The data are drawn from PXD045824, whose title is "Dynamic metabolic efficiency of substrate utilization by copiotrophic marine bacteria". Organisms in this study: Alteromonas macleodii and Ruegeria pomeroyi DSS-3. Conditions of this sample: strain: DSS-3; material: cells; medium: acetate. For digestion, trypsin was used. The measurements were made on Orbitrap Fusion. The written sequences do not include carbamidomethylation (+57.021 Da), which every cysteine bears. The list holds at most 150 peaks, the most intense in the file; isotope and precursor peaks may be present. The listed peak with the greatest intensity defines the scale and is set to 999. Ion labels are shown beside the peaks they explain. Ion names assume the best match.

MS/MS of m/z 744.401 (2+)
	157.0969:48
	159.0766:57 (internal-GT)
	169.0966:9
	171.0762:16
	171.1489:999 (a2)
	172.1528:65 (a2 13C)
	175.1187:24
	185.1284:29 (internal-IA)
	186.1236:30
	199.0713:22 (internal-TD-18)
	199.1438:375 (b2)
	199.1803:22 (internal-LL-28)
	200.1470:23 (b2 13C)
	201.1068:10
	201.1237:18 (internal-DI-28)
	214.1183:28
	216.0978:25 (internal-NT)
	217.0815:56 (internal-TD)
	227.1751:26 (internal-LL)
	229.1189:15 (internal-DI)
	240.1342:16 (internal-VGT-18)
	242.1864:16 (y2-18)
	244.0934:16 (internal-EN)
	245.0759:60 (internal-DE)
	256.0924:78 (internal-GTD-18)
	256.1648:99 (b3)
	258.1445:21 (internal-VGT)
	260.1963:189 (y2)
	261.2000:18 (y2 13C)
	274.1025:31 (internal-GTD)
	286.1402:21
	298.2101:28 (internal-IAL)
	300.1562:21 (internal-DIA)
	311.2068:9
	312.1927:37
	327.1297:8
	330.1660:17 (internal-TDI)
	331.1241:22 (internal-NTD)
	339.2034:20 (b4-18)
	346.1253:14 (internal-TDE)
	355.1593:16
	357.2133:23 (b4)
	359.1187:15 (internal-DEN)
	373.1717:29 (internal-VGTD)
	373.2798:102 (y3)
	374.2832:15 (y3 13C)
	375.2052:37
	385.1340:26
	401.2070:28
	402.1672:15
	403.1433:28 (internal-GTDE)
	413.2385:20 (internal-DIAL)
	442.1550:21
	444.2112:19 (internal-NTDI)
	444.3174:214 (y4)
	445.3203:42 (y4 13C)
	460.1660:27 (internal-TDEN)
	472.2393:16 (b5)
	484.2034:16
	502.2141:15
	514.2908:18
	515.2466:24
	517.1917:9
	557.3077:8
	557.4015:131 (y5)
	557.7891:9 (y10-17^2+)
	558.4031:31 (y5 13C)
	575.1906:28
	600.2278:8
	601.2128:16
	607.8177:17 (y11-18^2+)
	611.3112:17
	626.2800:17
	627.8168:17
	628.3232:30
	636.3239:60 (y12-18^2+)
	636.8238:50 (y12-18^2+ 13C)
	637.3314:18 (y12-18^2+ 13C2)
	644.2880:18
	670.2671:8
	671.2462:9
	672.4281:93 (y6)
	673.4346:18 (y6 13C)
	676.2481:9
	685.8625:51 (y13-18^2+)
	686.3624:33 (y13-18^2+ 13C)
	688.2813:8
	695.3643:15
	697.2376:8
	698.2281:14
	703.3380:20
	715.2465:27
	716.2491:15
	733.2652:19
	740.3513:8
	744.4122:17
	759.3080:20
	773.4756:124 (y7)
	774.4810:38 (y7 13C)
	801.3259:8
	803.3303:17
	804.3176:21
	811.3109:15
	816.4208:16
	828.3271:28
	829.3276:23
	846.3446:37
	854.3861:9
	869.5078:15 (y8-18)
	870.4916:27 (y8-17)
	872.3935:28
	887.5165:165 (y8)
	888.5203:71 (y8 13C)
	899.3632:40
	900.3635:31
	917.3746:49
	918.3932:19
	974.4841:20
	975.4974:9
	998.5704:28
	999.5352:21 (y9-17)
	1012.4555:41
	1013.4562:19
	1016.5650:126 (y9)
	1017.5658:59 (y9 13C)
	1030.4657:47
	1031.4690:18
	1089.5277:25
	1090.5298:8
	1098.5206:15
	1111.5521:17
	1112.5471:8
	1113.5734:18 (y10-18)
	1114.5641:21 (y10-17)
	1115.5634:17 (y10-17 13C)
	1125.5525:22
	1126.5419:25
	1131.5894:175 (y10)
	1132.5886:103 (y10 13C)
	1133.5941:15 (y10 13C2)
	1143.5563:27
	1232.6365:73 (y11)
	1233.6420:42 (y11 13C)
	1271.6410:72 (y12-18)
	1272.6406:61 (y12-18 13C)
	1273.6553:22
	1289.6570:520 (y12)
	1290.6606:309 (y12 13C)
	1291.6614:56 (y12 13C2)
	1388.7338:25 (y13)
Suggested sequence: VVGTDENTDIALLK (near certain, 99%)
Calculated monoisotopic mass: 1486.7879 Da
Matched intensity: 79%
Bond coverage: 12 of 13
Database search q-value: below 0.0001
From protein: Probable periplasmic serine endoprotease DegP-like (SPO1333, Q5LTS9)
Location: 135-148
Protein's organism: Ruegeria pomeroyi
Observed mass: 1486.787 Da
Order not shown by the fragments: L13-K14
Looks chimeric with: GVEIDGTLADDINR [z=2] - b2 157.0969, y1 175.1187, b3 286.1402, y6 703.3380, y7 816.4208, y9 974.4841